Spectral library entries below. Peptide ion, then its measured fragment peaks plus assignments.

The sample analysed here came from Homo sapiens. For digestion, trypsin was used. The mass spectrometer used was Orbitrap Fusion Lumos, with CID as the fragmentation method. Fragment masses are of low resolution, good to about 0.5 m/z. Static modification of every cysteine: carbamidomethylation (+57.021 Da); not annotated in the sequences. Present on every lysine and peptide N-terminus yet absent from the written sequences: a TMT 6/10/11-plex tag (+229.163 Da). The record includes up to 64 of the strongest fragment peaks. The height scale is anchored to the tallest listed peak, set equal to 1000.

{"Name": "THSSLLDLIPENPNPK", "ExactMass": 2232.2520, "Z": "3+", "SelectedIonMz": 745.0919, "ions": [[548.9, 1000, "b8^2"], [512.9, 860, "y7^2"], [1024.6, 841, "y7"], [605.5, 781, "b9^2"], [1209.8, 515, "b9"], [714.5, 323], [684.5, 299, "y4"], [492.4, 280, "b7^2"], [730.0, 265], [708.5, 241], [713.0, 222], [591.4, 163], [775.6, 156, "b12^2"], [723.3, 138], [473.3, 135, "y2"], [727.4, 131], [534.9, 118], [733.3, 118], [724.2, 117], [1025.6, 110, "y7 13C"], [735.9, 89], [881.1, 86, "b14^2"], [787.5, 80, "y12-H2O^2"], [721.2, 73], [728.4, 73], [1210.8, 70, "b9 13C"], [1007.6, 68, "y7-NH3"], [341.1, 67], [788.6, 66], [596.4, 63], [738.9, 57], [376.3, 53, "y1"], [709.4, 53], [504.4, 49], [1096.7, 47, "b8"], [798.5, 47, "y5"], [824.0, 46, "b13^2"], [688.9, 45], [712.1, 44], [700.7, 44], [653.9, 43, "b10^2"], [718.5, 42, "b11^2"], [789.6, 41], [342.8, 40], [706.4, 38], [692.5, 37], [1004.6, 35], [615.4, 33], [683.7, 32, "y10^2"], [725.1, 32], [901.0, 32], [691.5, 32], [1010.6, 31], [604.6, 31], [715.7, 31], [399.9, 30], [938.5, 29], [710.8, 29], [941.5, 29], [689.7, 28], [872.5, 28], [903.7, 27], [812.5, 26], [513.8, 26]]}
How sure: 99%

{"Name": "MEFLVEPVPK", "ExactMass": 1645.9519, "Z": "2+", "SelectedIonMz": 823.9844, "ions": [[473.4, 1000, "y2"], [979.6, 700], [1175.7, 507], [669.5, 491, "y4"], [978.6, 451, "b6"], [474.4, 414, "y2 13C"], [670.5, 361], [750.5, 358, "b4"], [849.6, 340, "b5"], [850.6, 338], [751.5, 331], [637.4, 204, "b3"], [1174.7, 188, "b8"], [798.6, 175, "y5"], [799.6, 161], [490.3, 159, "b2"], [898.7, 151], [1158.8, 144], [781.6, 137, "y5-NH3"], [897.7, 125, "y6"], [780.6, 116, "y5-H2O"], [638.4, 114], [1489.9, 112], [1011.7, 105], [815.6, 87], [1490.9, 84], [1076.7, 78], [1010.7, 73, "y7"], [1287.8, 69], [803.2, 62], [491.3, 60, "b2 13C"], [1494.0, 58], [1492.9, 57], [1157.8, 57, "y8"], [376.3, 56, "y1"], [361.3, 48, "b1"], [1147.7, 47], [1075.7, 44, "b7"], [1418.9, 41], [760.5, 40], [980.6, 38], [462.3, 34, "a2"], [951.6, 34], [609.3, 32, "a3"], [806.6, 32], [722.5, 31, "a4"], [1491.9, 30], [950.5, 30, "a6"], [1176.8, 28], [723.6, 28], [792.7, 24], [610.4, 22], [745.7, 22], [747.2, 20], [797.3, 20], [572.5, 19, "y3"], [752.6, 18], [1286.8, 17], [1146.6, 17], [668.5, 16], [801.6, 16], [475.1, 16], [472.4, 16, "b2-H2O"], [807.9, 16]]}
How sure: 99%

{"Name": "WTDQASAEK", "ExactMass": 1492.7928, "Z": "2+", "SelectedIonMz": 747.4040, "ions": [[632.5, 1000, "b3"], [862.7, 689, "y6"], [1078.6, 351, "y8"], [1336.8, 316], [738.6, 278, "precursor-H2O^2"], [1335.8, 276], [845.6, 226, "y6-NH3"], [376.4, 226, "y1"], [1339.8, 221], [1118.6, 213, "b8"], [1338.8, 206], [663.5, 202, "y4"], [977.6, 184, "y7"], [1264.7, 167], [831.6, 156, "b5"], [416.4, 153, "b1"], [230.2, 143], [734.6, 137, "y5"], [1337.8, 129], [979.6, 126], [515.4, 125], [517.4, 122, "b2"], [760.6, 118, "b4"], [516.4, 115], [725.6, 110], [844.6, 103, "y6-H2O"], [576.5, 102, "y3"], [505.4, 100, "y2"], [978.6, 93, "y7 13C"], [606.5, 89], [605.5, 89], [918.6, 85, "b6"], [989.6, 85, "b7"], [889.6, 80], [888.6, 77], [1136.7, 68], [715.5, 67], [1165.7, 65], [388.3, 57, "a1"], [716.5, 53], [1318.7, 52], [729.6, 49], [865.5, 46], [607.5, 42], [866.6, 37], [732.6, 36, "a4"], [887.6, 36], [1321.8, 36], [668.7, 35], [971.6, 34, "b7-H2O"], [631.7, 31], [473.4, 30], [1164.7, 30], [803.6, 30, "a5"], [1094.7, 29], [329.4, 29], [669.8, 28], [633.5, 27, "b3 13C"], [1319.7, 27], [614.5, 27, "b3-H2O"], [717.5, 26], [959.6, 25, "y7-H2O"], [724.6, 25], [535.4, 24]]}
How sure: 99%